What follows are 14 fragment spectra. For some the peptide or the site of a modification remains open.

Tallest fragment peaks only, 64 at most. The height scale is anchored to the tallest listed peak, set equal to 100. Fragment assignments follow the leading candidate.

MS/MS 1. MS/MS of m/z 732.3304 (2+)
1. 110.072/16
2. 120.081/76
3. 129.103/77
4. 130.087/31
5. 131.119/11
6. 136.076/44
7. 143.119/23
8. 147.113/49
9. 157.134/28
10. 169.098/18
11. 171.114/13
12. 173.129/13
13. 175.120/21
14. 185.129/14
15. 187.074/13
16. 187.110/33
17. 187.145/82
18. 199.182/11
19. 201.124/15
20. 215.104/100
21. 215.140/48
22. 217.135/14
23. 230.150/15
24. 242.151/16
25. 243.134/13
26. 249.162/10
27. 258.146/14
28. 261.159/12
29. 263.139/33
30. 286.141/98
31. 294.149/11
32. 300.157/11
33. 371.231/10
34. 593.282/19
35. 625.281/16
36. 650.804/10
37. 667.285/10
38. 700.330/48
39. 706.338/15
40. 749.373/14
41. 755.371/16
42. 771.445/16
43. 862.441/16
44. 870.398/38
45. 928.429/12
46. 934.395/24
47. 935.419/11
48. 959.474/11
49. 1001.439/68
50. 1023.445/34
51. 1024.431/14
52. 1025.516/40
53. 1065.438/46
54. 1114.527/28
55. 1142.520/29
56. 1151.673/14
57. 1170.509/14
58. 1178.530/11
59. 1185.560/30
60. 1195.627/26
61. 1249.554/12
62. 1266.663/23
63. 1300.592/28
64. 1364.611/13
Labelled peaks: 147.11 [y1], 294.15 [y2], 934.40 [y7], 1065.44 [y8], 1178.53 [y9], 1249.55 [y10], 625.28 [y10++], 1364.61 [y11], 215.10 [b2], 286.14 [b3], 667.29 [b6], 1023.45 [b9], 1170.51 [b10], 129.10 [y1-H2O], 130.09 [y1-NH3], 230.15 [y2-CH4SO], 870.40 [y7-CH4SO], 1001.44 [y8-CH4SO], 1114.53 [y9-CH4SO], 1185.56 [y10-CH4SO], 593.28 [y10-CH4SO++], 1300.59 [y11-CH4SO], 187.11 [a2], 258.15 [a3], 1142.52 [a10], 700.33 [precursor-CH4SO++], 300.16 [int DAL], 120.08 [immonium F]
Proposed peptide: VDALMDEINFM[+15.9949]K with a sodium ion in place of a proton (+21.982 Da) (unlocalised)
Confidence in the match: good, 90%
Lower-ranked matches: n/a
Source protein: Keratin, type II cytoskeletal 5 (KRT5, P13647)

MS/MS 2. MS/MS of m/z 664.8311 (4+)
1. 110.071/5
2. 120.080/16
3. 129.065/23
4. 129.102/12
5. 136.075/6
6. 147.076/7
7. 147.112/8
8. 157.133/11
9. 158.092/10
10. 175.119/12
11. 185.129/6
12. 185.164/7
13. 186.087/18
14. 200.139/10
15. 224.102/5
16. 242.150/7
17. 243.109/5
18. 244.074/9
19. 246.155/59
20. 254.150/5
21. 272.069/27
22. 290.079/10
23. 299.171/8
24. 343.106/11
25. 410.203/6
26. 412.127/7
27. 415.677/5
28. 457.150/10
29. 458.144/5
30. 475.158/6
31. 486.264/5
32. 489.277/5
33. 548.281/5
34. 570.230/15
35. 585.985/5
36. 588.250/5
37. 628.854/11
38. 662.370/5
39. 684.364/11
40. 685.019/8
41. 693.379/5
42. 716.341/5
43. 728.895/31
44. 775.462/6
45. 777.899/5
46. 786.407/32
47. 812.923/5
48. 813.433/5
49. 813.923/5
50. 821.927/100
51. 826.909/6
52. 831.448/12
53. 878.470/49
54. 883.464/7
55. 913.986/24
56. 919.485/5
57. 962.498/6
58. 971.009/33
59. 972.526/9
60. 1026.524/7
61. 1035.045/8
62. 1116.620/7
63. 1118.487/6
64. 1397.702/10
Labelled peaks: 175.12 [y1], 246.16 [y2], 489.28 [y4], 628.85 [y11++], 693.38 [y12++], 728.90 [y13++], 486.26 [y13+++], 786.41 [y14++], 821.93 [y15++], 548.28 [y15+++], 878.47 [y16++], 585.99 [y16+++], 913.99 [y17++], 971.01 [y18++], 1035.05 [y19++], 290.08 [b2], 475.16 [b4], 588.25 [b5], 158.09 [y1-NH3], 684.36 [y12-H2O++], 777.90 [y14-NH3++], 812.92 [y15-H2O++], 962.50 [y18-NH3++], 1026.52 [y19-NH3++], 272.07 [b2-H2O], 343.11 [b3-H2O], 457.15 [b4-H2O], 570.23 [b5-H2O], 157.13 [int AI-CO], 185.13 [int AI], 186.09 [int AN], 242.15 [int LQ], 243.11 [int QN], 299.17 [int ANL]
Proposed peptide: Q[+0.9840]C[+57.0215]ANLQNAIADAEQRGELALKDAR
Confidence in the match: fair, 65%
Lower-ranked matches: QC[+57.0215]AN[+0.9840]LQNAIADAEQRGELALKDAR (speculative, 35%)
The fragments leave the site open.
Source protein: Keratin, type II cytoskeletal 5 (KRT5, P13647)

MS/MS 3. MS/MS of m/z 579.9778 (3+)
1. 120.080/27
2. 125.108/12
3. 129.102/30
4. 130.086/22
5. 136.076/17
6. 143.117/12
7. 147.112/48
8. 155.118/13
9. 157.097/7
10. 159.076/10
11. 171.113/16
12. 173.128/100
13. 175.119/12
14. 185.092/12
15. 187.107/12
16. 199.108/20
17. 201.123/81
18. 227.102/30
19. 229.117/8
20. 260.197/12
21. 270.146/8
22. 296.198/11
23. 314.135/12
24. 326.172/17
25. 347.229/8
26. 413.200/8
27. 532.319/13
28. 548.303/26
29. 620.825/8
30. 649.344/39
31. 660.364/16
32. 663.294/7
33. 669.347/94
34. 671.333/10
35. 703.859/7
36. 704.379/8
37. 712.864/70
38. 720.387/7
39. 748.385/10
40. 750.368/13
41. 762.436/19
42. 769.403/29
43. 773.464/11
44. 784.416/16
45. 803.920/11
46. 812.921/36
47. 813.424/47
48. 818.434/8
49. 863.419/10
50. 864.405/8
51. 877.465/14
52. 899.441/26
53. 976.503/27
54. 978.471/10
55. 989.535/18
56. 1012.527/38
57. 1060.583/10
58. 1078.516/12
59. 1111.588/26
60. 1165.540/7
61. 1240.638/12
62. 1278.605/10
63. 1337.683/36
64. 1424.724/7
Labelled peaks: 147.11 [y1], 260.20 [y2], 347.23 [y3], 548.30 [y5], 649.34 [y6], 762.44 [y7], 899.44 [y8], 1012.53 [y9], 1111.59 [y10], 1240.64 [y11], 620.83 [y11++], 1337.68 [y12], 669.35 [y12++], 1424.72 [y13], 712.86 [y13++], 769.40 [y14++], 812.92 [y15++], 201.12 [b2], 976.50 [b9], 129.10 [y1-H2O], 130.09 [y1-NH3], 703.86 [y13-H2O++], 803.92 [y15-H2O++], 296.20 [b3-H2O], 173.13 [a2], 157.10 [int SP-CO], 185.09 [int SP], 199.11 [int PE-CO], 227.10 [int PE], 229.12 [int EV], 314.14 [int SPE], 326.17 [int PEV], 413.20 [int SPEV], 813.42 [y15++ iso1]
Proposed peptide: LSLSPEVLDLTSNSLK and a sodium ion in place of a proton (+21.982 Da), position not fixed by the fragments
Confidence in the match: good, 90%
Lower-ranked matches: n/a
Source protein: Laminin subunit alpha-3 (LAMA3, Q16787)

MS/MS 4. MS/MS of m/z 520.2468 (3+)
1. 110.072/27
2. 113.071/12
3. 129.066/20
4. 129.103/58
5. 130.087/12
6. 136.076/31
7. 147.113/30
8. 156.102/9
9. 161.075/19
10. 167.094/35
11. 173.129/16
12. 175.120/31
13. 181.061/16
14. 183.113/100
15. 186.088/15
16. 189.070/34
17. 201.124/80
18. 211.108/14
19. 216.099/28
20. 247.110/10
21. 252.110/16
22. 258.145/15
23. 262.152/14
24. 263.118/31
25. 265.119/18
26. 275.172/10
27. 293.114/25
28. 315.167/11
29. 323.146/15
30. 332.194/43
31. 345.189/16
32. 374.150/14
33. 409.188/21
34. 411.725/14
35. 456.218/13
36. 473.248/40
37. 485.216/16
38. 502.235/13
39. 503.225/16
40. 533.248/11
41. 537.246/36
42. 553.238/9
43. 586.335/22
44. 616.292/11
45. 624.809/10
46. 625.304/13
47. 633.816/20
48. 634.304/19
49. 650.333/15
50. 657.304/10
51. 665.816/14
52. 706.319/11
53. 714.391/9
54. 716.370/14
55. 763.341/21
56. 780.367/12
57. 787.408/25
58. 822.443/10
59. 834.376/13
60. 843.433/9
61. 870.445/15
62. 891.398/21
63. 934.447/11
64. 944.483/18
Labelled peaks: 175.12 [y1], 262.15 [y2], 409.19 [y3], 537.25 [y4], 650.33 [y5], 665.82 [y11++], 345.19 [y3-CH4SO], 473.25 [y4-CH4SO], 586.34 [y5-CH4SO], 714.39 [y6-CH4SO], 843.43 [y7-CH4SO], 944.48 [y8-CH4SO], 633.82 [y11-CH4SO++], 657.30 [y11-NH3++], 211.11 [b2-H2O], 533.25 [b5-H2O], 763.34 [b7-H2O], 891.40 [b8-H2O], 201.12 [a2], 323.15 [int AGH[+57.0215]], 553.24 [int H[+57.0215]TEQ], 110.07 [immonium H]
Proposed peptide: EVAGH[+57.0215]TEQLQM[+15.9949]SR
Confidence in the match: fair, 70%
Lower-ranked matches: anything else (speculative, 30%)

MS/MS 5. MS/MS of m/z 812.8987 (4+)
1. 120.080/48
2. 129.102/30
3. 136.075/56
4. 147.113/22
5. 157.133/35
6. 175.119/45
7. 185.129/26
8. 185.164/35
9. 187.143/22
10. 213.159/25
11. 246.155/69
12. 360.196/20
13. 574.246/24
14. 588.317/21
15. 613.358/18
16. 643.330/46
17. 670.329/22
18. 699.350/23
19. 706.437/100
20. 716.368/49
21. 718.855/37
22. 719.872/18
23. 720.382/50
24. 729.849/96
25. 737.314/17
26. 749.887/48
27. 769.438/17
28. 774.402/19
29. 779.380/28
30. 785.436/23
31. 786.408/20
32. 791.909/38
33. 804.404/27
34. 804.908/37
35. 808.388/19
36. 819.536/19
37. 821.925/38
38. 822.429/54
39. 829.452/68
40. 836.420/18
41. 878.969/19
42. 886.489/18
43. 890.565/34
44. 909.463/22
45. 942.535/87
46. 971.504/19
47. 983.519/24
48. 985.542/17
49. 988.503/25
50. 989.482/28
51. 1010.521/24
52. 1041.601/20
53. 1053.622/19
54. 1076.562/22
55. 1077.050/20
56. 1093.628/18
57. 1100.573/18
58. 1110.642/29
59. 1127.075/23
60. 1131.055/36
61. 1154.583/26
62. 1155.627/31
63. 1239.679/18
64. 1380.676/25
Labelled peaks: 175.12 [y1], 774.40 [y7], 729.85 [y13++], 779.38 [y14++], 909.46 [y16++], 989.48 [y17++], 1131.06 [y20++], 213.16 [b2], 988.50 [b11], 1154.58 [b13-H2O], 185.16 [a2], 808.39 [precursor-H2O++++], 120.08 [immonium F]
Proposed peptide: VLSSSGSEAAVPSVC[+57.0215]FLVPPPNQEAQEAVTR with a sodium ion in place of a proton (+21.982 Da) (unlocalised)
Confidence in the match: tentative, 40%
Lower-ranked matches: anything else (tentative, 60%)

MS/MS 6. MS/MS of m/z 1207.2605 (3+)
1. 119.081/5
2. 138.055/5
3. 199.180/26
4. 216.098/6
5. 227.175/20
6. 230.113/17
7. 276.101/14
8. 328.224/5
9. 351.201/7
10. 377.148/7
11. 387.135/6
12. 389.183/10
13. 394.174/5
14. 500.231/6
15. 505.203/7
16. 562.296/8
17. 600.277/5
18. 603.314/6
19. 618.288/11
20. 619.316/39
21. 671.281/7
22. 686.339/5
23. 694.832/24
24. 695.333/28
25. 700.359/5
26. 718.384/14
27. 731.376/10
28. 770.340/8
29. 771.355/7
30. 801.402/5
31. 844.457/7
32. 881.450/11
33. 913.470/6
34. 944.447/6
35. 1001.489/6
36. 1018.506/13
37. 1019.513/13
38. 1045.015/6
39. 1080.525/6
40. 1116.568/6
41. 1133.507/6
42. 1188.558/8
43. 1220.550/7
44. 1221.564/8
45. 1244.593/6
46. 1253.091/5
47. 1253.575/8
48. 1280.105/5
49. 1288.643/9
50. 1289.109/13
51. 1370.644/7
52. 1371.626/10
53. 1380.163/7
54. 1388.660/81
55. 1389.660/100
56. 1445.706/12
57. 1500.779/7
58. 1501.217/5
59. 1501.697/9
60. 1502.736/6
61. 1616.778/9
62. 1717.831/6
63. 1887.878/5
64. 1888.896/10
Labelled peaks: 351.20 [y3], 562.30 [y5], 619.32 [y6], 718.38 [y7], 881.45 [y8], 1018.51 [y9], 1220.55 [y11], 1388.66 [y13], 694.83 [y13++], 1616.78 [y15], 1717.83 [y16], 1888.90 [y18], 1001.49 [y19++], 1045.02 [y20++], 1080.53 [y21++], 1188.56 [y23++], 1253.09 [y24++], 227.18 [b2], 328.22 [b3], 603.31 [b5], 731.38 [b6], 844.46 [b7], 1501.22 [b28++], 1370.64 [y13-H2O], 1371.63 [y13-NH3], 1280.11 [y25-NH3++], 1380.16 [y27-NH3++], 913.47 [b8-H2O], 199.18 [a2], 216.10 [int NT], 230.11 [int TQ], 276.10 [int QM[+15.9949]], 377.15 [int TQM[+15.9949]], 389.18 [int M[+15.9949]QL], 505.20 [int TQM[+15.9949]Q], 671.28 [int PASDHY], 695.33 [y13++ iso1], 1019.51 [y9 iso1], 1221.56 [y11 iso1], 1389.66 [y13 iso1]
Proposed peptide: LITQM[+15.9949]QLSLAESEASLGNTN[+0.9840]IPASDHYVGPNGFK
Confidence in the match: tentative, 55%
Lower-ranked matches: LITQM[+15.9949]QLSLAESEASLGN[+0.9840]TNIPASDHYVGPNGFK (speculative, 10%); anything else (speculative, 35%)
The fragments leave the site open.

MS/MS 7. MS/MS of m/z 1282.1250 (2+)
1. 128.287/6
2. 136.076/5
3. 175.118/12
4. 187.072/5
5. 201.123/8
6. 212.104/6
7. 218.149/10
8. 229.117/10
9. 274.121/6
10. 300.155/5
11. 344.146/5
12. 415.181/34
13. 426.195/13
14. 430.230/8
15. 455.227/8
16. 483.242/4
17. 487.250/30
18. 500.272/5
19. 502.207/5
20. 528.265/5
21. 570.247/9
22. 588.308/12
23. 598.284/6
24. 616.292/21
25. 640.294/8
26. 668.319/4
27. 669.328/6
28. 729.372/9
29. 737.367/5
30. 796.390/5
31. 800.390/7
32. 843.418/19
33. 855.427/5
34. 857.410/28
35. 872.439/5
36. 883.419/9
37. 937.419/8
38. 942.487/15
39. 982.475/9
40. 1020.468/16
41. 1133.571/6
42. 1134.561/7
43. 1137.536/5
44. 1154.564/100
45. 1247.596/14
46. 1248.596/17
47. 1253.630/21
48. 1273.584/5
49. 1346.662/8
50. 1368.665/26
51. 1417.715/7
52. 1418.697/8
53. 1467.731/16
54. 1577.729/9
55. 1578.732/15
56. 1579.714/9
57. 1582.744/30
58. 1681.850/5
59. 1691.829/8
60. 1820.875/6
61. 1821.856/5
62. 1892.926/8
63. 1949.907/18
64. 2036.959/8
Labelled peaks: 175.12 [y1], 588.31 [y5], 800.39 [y7], 857.41 [y8], 1020.47 [y9], 1133.57 [y10], 1248.60 [y11], 1418.70 [y13], 1578.73 [y14], 1691.83 [y15], 1820.88 [y16], 1949.91 [y17], 872.44 [b8], 616.29 [y11-NH3++], 855.43 [b8-NH3], 1273.58 [precursor-NH3++], 136.08 [immonium Y]
Proposed peptide: ITAQSIEELC[+57.0215]AVN[+0.9840]LYGPDAQVDR
Confidence in the match: good, 85%
Lower-ranked matches: anything else (speculative, 15%)
Molecular formula: C109H175N29O40S | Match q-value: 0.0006 | Source protein: DNA-dependent protein kinase catalytic subunit (PRKDC, P78527)

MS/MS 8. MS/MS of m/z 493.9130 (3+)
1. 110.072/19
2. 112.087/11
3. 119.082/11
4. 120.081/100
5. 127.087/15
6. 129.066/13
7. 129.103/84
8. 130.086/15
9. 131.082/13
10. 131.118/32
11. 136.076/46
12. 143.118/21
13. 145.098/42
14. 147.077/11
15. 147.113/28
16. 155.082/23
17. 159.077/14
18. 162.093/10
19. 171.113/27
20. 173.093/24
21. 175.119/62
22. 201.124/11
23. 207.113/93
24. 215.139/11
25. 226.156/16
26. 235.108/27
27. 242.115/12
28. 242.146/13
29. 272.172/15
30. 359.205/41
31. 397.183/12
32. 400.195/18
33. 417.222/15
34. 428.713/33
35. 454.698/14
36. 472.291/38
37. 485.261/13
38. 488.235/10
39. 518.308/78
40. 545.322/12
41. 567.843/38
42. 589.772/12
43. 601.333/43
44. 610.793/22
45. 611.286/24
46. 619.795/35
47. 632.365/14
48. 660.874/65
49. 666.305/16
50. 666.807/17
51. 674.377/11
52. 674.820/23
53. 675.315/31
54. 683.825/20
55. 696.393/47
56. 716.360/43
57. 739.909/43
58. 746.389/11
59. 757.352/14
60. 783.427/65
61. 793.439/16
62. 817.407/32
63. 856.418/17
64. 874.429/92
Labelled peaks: 175.12 [y1], 417.22 [y3], 545.32 [y4], 619.80 [y10++], 683.83 [y11++], 400.20 [y3-NH3], 454.70 [y7-NH3++], 610.79 [y10-H2O++], 611.29 [y10-NH3++], 674.82 [y11-H2O++], 675.32 [y11-NH3++], 488.24 [precursor-NH3+++], 112.09 [immonium R-NH3]
Proposed peptide: LQAEIDNIKNQR + a calcium ion in place of two protons (+37.947 Da) (site open)
Confidence in the match: tentative, 40%
Lower-ranked matches: anything else (tentative, 60%)

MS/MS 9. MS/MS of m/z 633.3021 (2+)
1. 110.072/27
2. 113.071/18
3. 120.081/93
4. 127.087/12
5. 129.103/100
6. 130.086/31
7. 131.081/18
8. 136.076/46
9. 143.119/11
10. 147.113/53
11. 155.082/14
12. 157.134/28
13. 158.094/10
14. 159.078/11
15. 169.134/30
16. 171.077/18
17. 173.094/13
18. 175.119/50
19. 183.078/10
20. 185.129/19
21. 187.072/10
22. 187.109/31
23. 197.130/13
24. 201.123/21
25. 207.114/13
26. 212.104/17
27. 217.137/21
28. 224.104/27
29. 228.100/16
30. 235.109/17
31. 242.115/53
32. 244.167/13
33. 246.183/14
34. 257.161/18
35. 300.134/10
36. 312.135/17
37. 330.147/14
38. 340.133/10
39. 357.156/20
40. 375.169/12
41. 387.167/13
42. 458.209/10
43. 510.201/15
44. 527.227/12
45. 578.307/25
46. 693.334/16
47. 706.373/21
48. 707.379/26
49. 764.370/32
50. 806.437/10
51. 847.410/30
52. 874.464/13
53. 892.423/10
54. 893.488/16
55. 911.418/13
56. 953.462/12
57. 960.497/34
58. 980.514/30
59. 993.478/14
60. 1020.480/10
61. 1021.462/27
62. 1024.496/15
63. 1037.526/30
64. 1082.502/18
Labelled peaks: 175.12 [y1], 578.31 [y5], 693.33 [y6], 764.37 [y7], 911.42 [y8], 1024.50 [y9], 242.12 [b2], 158.09 [y1-NH3], 847.41 [y8-CH4SO], 960.50 [y9-CH4SO], 224.10 [b2-H2O], 120.08 [immonium F]
Proposed peptide: [+42.0106]-AQLM[+15.9949]ADFQAGR
Confidence in the match: good, 85%
Lower-ranked matches: anything else (speculative, 15%)
Molecular formula: C53H84N16O18S | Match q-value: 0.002 | Source protein: Plectin (PLEC, Q15149)

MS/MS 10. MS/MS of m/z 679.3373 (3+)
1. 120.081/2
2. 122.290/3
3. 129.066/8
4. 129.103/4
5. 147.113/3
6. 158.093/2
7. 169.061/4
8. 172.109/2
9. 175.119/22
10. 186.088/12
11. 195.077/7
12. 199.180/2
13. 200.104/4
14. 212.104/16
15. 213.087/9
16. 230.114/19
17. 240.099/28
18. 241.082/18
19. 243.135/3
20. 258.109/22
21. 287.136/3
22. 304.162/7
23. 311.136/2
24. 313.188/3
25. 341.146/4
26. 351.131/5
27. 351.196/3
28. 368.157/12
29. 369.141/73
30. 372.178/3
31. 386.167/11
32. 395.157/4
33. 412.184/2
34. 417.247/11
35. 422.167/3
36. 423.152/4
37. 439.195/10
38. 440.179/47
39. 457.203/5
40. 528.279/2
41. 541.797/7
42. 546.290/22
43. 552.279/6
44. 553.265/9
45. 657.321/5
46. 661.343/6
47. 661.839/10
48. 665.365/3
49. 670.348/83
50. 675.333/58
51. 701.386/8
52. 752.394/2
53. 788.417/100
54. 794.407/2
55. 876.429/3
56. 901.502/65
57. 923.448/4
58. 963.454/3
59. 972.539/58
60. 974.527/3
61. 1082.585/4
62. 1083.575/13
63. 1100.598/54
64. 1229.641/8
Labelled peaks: -
Proposed peptide: no peptide assigned

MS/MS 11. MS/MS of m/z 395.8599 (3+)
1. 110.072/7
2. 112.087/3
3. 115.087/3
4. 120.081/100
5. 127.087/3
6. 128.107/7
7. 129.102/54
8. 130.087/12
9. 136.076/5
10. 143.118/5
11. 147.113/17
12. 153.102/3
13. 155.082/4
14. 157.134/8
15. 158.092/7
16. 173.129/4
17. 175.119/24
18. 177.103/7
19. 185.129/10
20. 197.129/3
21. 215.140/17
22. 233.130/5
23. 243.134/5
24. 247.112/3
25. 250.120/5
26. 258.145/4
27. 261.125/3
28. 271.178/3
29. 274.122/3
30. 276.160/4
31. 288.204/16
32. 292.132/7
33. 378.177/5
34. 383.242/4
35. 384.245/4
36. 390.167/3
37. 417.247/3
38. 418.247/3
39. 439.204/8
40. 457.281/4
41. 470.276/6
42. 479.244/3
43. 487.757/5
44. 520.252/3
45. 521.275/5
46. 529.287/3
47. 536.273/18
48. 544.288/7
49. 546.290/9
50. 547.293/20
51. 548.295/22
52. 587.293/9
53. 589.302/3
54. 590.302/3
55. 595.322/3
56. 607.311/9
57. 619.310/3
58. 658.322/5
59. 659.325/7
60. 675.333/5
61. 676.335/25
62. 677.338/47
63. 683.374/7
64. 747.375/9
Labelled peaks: -
Proposed peptide: no confident match

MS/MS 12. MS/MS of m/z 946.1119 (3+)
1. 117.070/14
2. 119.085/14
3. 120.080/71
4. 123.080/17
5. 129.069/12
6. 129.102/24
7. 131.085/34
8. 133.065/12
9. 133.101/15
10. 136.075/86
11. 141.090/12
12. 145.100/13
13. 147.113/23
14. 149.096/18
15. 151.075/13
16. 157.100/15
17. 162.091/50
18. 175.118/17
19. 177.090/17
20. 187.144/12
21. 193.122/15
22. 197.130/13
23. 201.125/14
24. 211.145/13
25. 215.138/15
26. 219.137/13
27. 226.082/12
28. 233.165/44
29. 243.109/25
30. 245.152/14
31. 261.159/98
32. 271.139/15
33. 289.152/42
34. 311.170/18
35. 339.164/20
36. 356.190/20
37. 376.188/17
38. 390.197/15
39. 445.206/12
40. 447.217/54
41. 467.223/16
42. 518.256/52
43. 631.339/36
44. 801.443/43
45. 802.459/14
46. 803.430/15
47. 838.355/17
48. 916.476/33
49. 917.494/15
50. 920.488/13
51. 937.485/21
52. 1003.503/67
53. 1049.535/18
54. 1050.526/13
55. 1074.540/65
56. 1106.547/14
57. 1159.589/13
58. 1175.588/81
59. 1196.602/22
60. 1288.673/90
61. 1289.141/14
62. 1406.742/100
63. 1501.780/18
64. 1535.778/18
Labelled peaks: 147.11 [y1], 390.20 [y3], 447.22 [y4], 518.26 [y5], 631.34 [y6], 801.44 [y8], 916.48 [y9], 1003.50 [y10], 1074.54 [y11], 1175.59 [y12], 1288.67 [y13], 1501.78 [y16], 838.36 [b9], 129.10 [y1-H2O], 187.14 [int LT-CO], 197.13 [int LT-H2O], 215.14 [int LT], 243.11 [int AGN], 356.19 [int LAGN], 120.08 [immonium F], 136.08 [immonium Y]
Proposed peptide: FVSSSSS[+27.9949]GAYGGGYGGVLTASDGLLAGNEK
Confidence in the match: speculative, 5%
Lower-ranked matches: FVSSSS[+27.9949]SGAYGGGYGGVLTASDGLLAGNEK (speculative, 5%); FVS[+27.9949]SSSSGAYGGGYGGVLTASDGLLAGNEK (speculative, 5%); FVSS[+27.9949]SSSGAYGGGYGGVLTASDGLLAGNEK (speculative, 5%); anything else (fair, 80%)
The fragments leave the site open.

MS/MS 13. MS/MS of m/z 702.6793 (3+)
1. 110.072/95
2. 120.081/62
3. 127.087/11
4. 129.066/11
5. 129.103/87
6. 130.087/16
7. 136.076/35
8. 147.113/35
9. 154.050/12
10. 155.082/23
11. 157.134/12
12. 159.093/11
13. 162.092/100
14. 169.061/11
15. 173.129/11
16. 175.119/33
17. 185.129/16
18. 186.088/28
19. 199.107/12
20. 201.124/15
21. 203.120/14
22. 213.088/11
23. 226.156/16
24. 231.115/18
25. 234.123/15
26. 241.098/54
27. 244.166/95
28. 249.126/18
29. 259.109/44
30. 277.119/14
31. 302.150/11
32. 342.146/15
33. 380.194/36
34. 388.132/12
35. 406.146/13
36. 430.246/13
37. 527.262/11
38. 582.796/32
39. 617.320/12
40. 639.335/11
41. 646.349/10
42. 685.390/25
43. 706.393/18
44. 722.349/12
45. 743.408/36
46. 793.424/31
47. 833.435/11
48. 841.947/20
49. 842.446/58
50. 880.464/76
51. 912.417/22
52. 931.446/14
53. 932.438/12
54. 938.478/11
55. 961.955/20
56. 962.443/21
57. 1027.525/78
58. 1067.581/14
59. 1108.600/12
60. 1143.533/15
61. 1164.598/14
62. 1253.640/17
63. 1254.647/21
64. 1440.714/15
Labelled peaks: 147.11 [y1], 244.17 [y2], 685.39 [y6], 1067.58 [y10], 1253.64 [y12], 793.42 [y15++], 841.95 [y16++], 277.12 [b2], 129.10 [y1-H2O], 130.09 [y1-NH3], 226.16 [y2-H2O], 833.44 [y16-NH3++], 259.11 [b2-H2O], 406.15 [b3-H2O], 162.09 [a1], 249.13 [a2], 302.15 [int PGF], 430.25 [int PGFK], 120.08 [immonium F], 1254.65 [y12 iso1]
Proposed peptide: [+42.0106]-FSM[+15.9949]PGFKGEGPEVDVNLPK
Confidence in the match: speculative, 35%
Lower-ranked matches: anything else (fair, 65%)

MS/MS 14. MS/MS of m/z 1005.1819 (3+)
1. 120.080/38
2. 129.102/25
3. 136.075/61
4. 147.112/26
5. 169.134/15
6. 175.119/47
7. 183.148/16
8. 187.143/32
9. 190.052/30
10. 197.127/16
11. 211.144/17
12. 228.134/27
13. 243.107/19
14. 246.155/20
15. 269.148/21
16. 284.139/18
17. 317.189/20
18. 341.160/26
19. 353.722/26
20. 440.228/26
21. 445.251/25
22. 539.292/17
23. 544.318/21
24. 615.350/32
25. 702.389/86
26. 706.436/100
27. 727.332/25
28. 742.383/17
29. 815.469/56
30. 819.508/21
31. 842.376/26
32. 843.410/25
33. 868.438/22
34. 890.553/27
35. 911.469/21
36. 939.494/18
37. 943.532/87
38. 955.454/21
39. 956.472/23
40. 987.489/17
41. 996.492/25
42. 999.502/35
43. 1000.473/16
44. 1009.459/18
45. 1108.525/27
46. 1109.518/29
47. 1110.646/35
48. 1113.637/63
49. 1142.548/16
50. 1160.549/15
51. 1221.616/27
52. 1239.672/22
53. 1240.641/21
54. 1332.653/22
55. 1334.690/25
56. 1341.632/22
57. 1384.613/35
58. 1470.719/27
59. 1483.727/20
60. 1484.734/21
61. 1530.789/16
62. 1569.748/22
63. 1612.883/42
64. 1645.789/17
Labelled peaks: 175.12 [y1], 246.16 [y2], 317.19 [y3], 445.25 [y4], 544.32 [y5], 615.35 [y6], 702.39 [y7], 815.47 [y8], 943.53 [y9], 1113.64 [y11], 1645.79 [y16], 228.13 [b2], 843.41 [b8], 999.50 [precursor-NH3+++]
Proposed peptide: VQNTSLEAIVQNASSDN[+0.9840]QGIQLSAVQAAR
Confidence in the match: speculative, 30%
Lower-ranked matches: VQNTSLEAIVQN[+0.9840]ASSDNQGIQLSAVQAAR (speculative, 20%); VQNTSLEAIVQNASSDNQ[+0.9840]GIQLSAVQAAR (speculative, 15%); VQNTSLEAIVQNASSDNQGIQLSAVQAAR at M+1 (speculative, 10%); anything else (speculative, 25%)

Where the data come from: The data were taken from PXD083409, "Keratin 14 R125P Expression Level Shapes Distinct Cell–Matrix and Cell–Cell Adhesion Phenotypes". The sample analysed here came from Homo sapiens. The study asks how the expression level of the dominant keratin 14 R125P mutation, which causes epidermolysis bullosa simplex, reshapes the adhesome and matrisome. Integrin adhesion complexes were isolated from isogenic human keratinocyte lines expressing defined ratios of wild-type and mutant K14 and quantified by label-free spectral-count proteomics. Sample details: material: integrin adhesion complexes from keratinocytes; time: 72 h culture; extract: DTBP-crosslinked integrin adhesion complex isolation, in-gel trypsin digestion. The enzyme used for digestion was trypsin. Data acquired on Q Exactive HF.